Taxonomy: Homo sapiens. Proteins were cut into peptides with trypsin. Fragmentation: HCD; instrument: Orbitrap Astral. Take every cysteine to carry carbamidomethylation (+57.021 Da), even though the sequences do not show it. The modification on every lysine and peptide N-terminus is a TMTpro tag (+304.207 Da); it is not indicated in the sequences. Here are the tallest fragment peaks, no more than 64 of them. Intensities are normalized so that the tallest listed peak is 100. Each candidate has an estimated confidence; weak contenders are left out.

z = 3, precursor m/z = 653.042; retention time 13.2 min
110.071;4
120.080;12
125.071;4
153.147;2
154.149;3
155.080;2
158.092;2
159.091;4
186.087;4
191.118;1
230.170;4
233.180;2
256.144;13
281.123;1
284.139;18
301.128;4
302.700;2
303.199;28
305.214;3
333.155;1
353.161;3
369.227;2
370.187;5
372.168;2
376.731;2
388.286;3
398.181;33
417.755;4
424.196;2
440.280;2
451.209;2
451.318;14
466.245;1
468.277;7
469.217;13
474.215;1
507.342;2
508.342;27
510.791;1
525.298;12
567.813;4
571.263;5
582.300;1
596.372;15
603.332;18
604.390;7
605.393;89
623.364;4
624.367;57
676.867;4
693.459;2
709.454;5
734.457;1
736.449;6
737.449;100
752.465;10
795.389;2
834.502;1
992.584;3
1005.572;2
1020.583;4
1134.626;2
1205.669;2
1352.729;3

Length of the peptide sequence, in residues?
12 residues.

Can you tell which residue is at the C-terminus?
K, that is, lysine.

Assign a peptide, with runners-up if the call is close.
YGVLPWNAFPGK (99%)

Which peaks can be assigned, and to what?
737.449 -> b4, 605.393 -> y3, 624.367 -> b3, 398.181 -> internal-PWN, 303.199 -> y3²⁺, 508.342 -> y2, 284.139 -> internal-PW, 596.372 -> a3, 451.318 -> y1, 469.217 -> internal-PWNA, 256.144 -> internal-PW-CO, 120.080 -> imm. F, 525.298 -> b2, 752.465 -> y4, 468.277 -> b1, 709.454 -> a4, 186.087 -> internal-NA, 301.128 -> internal-WN, 1020.583 -> b6, 159.091 -> imm. W, 305.214 -> intact tag, 1352.729 -> b9, 992.584 -> a6, 158.092 -> internal-NA-CO, 440.280 -> a1, 376.731 -> y4²⁺, 155.080 -> internal-PG, 1205.669 -> b8, 372.168 -> internal-WNA, 1134.626 -> b7, 834.502 -> b5, 333.155 -> internal-NAF

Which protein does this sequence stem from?
Myelin proteolipid protein (PLP1, P60201), residues 207 to 218.

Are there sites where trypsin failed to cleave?
Count: 0.

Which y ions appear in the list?
y1, y2, y3 and y4.